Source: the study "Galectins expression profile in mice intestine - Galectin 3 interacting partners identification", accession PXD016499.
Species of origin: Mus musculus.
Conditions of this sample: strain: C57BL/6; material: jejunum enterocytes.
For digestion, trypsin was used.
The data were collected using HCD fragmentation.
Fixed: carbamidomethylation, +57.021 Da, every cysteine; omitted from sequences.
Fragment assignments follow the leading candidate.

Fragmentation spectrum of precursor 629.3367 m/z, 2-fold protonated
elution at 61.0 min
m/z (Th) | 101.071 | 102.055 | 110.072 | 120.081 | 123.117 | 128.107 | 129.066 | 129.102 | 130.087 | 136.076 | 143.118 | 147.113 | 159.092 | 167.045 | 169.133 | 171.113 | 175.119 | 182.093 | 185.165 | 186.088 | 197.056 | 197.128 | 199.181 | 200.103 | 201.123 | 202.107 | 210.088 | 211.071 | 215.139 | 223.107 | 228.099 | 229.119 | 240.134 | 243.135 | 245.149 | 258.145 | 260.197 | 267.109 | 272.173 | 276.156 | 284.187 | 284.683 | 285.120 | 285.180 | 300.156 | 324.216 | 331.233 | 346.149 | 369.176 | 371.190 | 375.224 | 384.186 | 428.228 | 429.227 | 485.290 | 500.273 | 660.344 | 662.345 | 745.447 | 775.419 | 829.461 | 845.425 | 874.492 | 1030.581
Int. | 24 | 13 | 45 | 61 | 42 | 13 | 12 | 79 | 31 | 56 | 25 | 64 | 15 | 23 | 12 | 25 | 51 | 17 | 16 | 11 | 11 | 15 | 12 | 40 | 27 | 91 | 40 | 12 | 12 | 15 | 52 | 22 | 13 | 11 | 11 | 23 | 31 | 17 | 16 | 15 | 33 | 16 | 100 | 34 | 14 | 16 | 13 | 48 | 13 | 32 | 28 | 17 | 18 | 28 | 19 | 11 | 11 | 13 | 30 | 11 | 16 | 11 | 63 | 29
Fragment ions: 285.120 (b3), 129.102 (y1-H2O), 147.113 (y1), 874.492 (y8), 228.099 (b2), 200.103 (a2), 210.088 (b2-H2O), 130.087 (y1-NH3), 745.447 (y7), 1030.581 (y10), 375.224 (y3), 258.145 (y2-H2O), 267.109 (b3-H2O), 384.186 (b4), 276.156 (y2), 102.055 (imm E), 129.066 (a1), 211.071 (b2-NH3)
Interpretation: (+42.01)-NAGVEGSLIVEK 65%